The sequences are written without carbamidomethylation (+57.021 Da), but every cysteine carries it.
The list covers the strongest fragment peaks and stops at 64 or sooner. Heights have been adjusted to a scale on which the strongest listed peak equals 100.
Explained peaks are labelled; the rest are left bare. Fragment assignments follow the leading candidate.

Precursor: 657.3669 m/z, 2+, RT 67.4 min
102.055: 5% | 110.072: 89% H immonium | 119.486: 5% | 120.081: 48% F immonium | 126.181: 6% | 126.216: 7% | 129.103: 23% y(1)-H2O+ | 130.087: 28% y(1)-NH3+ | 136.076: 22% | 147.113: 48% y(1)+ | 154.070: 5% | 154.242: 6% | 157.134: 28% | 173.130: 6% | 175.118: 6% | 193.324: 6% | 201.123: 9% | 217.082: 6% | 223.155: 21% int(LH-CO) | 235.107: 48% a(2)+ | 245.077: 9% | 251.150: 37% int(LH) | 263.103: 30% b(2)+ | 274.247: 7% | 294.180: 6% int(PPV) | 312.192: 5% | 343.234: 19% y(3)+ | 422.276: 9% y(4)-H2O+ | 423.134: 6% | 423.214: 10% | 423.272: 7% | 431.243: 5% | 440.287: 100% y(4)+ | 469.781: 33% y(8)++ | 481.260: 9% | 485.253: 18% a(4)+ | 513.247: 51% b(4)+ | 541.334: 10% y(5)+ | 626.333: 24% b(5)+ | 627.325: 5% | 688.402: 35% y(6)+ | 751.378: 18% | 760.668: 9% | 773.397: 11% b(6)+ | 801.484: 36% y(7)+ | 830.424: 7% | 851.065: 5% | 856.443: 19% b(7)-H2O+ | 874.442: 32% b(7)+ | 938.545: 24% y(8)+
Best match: DFLHIFTPPVK (99%)
Molecular formula: C65H96N14O15
Intensity explained: 79%
Bonds covered: 8 of 10
Taxon: Drosophila melanogaster
Residues the ladder does not order: D1-F2, P9-V10

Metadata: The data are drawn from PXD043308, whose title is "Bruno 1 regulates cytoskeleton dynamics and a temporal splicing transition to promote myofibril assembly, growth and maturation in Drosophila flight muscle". This one is from Drosophila melanogaster. Sample details: material: flight muscle. The proteins had been digested by trypsin. How were the spectra acquired? On Q Exactive HF, using HCD.